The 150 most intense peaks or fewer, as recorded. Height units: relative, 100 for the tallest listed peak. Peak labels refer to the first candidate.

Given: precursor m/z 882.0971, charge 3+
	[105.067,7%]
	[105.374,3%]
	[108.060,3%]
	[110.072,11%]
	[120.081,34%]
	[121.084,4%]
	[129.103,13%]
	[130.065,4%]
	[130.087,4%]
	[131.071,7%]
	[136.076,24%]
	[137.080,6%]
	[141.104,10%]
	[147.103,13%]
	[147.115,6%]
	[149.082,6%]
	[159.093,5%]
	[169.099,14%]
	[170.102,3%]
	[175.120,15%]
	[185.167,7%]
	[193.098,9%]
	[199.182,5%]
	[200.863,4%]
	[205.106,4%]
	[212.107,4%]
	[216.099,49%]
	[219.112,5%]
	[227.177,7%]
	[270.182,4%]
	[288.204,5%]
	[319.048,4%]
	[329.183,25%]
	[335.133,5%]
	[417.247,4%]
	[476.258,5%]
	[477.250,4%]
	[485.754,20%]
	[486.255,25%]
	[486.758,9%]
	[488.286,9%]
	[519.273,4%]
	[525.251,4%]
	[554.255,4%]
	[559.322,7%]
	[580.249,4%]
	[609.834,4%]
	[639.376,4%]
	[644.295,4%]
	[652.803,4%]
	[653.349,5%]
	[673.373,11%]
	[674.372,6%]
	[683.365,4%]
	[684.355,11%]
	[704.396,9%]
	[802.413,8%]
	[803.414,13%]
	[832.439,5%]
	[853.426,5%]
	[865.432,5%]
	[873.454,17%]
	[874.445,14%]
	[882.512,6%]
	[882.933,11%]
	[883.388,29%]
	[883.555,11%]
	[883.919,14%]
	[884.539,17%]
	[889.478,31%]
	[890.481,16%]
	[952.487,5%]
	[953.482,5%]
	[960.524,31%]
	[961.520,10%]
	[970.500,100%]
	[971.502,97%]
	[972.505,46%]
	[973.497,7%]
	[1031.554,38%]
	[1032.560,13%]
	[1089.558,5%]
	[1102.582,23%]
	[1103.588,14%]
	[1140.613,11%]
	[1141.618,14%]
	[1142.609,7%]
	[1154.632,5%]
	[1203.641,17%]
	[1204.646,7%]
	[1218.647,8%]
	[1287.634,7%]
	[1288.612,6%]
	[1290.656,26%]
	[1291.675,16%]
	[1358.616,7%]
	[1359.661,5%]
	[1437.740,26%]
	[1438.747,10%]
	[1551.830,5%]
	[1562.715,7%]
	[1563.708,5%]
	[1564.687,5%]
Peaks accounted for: immonium H at 110.07, immonium F at 120.08, immonium F isotope at 121.08, immonium Y at 136.08, immonium Y isotope at 137.08, immonium W at 159.09, y1 at 175.12, a2 at 193.10, b3 at 335.13, y3 at 417.25, y9-NH3++ at 477.25, y9++ at 485.75, y9++ isotope at 486.26, y9++ 2nd isotope at 486.76, y4 at 488.29, y5 at 559.32, y6 at 673.37, y6 isotope at 674.37, b6 at 684.36, y7 at 802.41, y8 at 873.45, y9-H2O at 952.49, y9-H2O isotope at 953.48, y9 at 970.50, y9 isotope at 971.50, y9 2nd isotope at 972.51, y11 at 1140.61, y11 isotope at 1141.62
Ranking:
#1 GYNVIHPM[+15.9949]GWDAFGLPAENAAIER: 0.90
Elemental formula: C119H174N32O35S | Theoretical neutral mass: 2643.2540 Da | Precursor error: +5.8 ppm | Backbone bonds with an ion: 11 of 23 | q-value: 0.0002 | Protein: Leucine--tRNA ligase, mitochondrial (NAM2, P11325) | Location: 84-107 | Taxon: Saccharomyces cerevisiae | Precursor neutral mass: 2643.269 Da

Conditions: The sample was taken from Saccharomyces cerevisiae. Sample details: material: mitochondria; genotype: fmp40 deletion; method: Orbitrap Exploris 480, DDA positive mode. Proteolytic enzyme: trypsin. Method used for fragmentation: HCD.